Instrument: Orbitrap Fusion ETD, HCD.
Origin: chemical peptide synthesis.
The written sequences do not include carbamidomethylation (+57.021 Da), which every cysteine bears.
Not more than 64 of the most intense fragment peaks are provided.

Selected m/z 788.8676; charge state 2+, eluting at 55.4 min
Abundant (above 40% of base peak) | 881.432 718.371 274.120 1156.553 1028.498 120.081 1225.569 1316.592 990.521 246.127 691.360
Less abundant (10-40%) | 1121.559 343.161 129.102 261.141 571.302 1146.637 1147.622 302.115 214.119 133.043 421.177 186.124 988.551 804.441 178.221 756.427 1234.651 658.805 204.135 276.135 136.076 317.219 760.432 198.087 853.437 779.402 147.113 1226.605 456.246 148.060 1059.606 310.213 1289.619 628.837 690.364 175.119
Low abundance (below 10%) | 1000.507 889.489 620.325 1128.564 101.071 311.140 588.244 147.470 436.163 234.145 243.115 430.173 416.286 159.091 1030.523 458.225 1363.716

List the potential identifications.
RDWLFYFQCIE [confident, 99%]

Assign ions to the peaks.
101.071 → immonium Q
120.081 → immonium F
133.043 → immonium C(cam)
136.076 → immonium Y
148.060 → y1
159.091 → immonium W
261.141 → y2
421.177 → y3
436.163 → int(FQC)
458.225 → b3
571.302 → b4
658.805 → b9²⁺
690.364 → a5
718.371 → b5
853.437 → a6
881.432 → b6
1000.507 → a7
1028.498 → b7
1128.564 → a8
1156.553 → b8
1316.592 → b9

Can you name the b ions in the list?
b3, b4, b5, b6, b7, b8 and b9.

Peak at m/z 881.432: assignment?
m/z 881.432 corresponds to b6, i.e. the first 6 residues (RDWLFY), charge 1+.

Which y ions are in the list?
y1, y2 and y3.